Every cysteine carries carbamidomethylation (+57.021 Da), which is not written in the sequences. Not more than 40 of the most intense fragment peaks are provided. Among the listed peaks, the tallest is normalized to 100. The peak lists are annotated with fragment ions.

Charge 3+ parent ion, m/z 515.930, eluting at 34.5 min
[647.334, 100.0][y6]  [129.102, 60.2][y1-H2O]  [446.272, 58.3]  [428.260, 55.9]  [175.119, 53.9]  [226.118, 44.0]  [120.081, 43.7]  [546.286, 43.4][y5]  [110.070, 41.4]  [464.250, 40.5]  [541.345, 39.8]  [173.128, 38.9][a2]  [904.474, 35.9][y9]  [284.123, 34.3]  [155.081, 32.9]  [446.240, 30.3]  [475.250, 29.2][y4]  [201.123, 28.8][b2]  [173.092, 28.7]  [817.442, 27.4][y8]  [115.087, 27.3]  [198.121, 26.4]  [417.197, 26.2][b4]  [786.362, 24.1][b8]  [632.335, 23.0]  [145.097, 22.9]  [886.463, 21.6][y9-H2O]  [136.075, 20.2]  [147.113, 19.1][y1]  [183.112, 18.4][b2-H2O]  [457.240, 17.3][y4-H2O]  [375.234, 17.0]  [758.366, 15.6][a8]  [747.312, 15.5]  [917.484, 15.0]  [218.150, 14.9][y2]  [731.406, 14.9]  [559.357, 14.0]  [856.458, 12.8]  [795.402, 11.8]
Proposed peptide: LSTDPQSGLTAEQAK
How sure: secure
Modified residues: none | Elemental formula: C64H108N18O26 | Calculated monoisotopic mass: 1544.7682 Da | Share of listed intensity explained: 42% | Observed mass: 1544.768 Da | Stretches of unproven order: L1-S2, T3-D4, P5-Q6, E12-Q13

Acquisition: The sample was obtained from Schistosoma mansoni. Recorded for this sample: material: esophageal fragment of adult worm; time: adult, 45 days after mouse infection. Protein digestion was performed with trypsin. Spectra were acquired on Q Exactive HF.